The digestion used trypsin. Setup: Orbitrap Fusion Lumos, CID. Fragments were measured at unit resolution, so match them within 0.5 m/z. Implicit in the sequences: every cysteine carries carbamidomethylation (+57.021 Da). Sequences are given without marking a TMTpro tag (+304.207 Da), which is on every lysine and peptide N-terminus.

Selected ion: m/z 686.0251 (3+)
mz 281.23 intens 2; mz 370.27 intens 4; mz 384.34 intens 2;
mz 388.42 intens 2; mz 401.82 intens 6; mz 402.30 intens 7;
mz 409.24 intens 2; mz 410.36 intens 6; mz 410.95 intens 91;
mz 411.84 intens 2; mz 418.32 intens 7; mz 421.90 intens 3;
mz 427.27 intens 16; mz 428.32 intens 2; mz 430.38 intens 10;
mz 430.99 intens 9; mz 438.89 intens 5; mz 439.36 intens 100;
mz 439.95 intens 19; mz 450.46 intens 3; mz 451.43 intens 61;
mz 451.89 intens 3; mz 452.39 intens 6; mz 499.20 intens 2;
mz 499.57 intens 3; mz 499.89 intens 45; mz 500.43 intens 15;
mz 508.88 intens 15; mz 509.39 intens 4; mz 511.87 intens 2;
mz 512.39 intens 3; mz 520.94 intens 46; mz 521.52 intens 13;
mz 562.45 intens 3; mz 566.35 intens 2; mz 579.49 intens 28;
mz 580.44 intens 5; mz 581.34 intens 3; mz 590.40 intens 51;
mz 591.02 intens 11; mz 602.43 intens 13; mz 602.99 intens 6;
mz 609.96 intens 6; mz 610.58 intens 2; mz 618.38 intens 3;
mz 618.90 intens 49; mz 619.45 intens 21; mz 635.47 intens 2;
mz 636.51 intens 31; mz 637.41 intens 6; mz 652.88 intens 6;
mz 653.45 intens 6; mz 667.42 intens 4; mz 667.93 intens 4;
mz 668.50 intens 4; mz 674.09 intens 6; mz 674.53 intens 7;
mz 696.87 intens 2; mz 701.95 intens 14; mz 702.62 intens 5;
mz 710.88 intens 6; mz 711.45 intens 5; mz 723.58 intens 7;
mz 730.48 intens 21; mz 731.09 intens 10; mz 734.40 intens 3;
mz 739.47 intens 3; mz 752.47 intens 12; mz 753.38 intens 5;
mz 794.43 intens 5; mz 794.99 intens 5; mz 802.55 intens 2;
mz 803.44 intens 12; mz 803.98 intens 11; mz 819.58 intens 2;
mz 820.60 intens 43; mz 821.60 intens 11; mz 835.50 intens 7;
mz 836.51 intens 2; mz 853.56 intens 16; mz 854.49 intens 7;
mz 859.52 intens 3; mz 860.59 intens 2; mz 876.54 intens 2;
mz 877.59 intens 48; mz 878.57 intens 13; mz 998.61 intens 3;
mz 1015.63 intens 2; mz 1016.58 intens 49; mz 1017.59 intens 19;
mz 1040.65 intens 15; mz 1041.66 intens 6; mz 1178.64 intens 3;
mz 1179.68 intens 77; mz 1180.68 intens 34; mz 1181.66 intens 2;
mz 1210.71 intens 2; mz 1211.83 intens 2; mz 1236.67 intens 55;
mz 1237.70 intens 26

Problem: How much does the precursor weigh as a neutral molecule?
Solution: Using (m/z − 1.00728) × 3, the mass is 2055.053 Da.

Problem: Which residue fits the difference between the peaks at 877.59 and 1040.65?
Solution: It works out to 163.06, which fits tyrosine (Y) (residue mass 163.06).

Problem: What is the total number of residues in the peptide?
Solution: A total of 13 residues.

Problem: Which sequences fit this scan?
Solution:
- TCSVTYYGPSGQK - firm

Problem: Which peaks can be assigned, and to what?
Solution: 439.36 [y(6)++], 410.95 [y(5)++], 1179.68 [b(7)], 451.43 [y(1)], 1236.67 [b(8)], 590.40 [b(7)++], 1016.58 [b(6)], 618.90 [b(8)++], 877.59 [y(6)], 520.94 [y(7)++], 499.89 [b(6)-H2O++], 820.60 [y(5)], 1180.68 [b(7) M+1], 636.51 [y(3)], 579.49 [y(2)], 1237.70 [b(8) M+1], 730.48 [b(11)-H2O++], 1017.59 [b(6) M+1], 853.56 [b(5)], 508.88 [b(6)++], 1040.65 [y(7)], 701.95 [b(10)-H2O++], 602.43 [y(8)++], 878.57 [y(6) M+1], 803.44 [b(12)++], 752.47 [b(4)], 821.60 [y(5) M+1], 430.38 [y(6)-H2O++], 835.50 [b(5)-H2O], 854.49 [b(5) M+1], 723.58 [y(4)], 653.45 [b(3)], 1041.66 [y(7) M+1], 637.41 [y(3) M+1], 580.44 [y(2) M+1], 753.38 [b(4) M+1], 667.42 [b(9)++], 562.45 [y(2)-NH3], 739.47 [b(11)++], 998.61 [b(6)-H2O], 802.55 [y(5)-H2O], 635.47 [b(3)-H2O], 836.51 [b(5)-H2O M+1], 566.35 [b(2)]

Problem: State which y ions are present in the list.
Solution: y1, y2, y3, y4, y5, y6, y7 and y8.

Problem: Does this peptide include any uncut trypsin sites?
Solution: None present.

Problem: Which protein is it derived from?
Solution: CD166 antigen (ALCAM, Q13740), residues 219 to 231.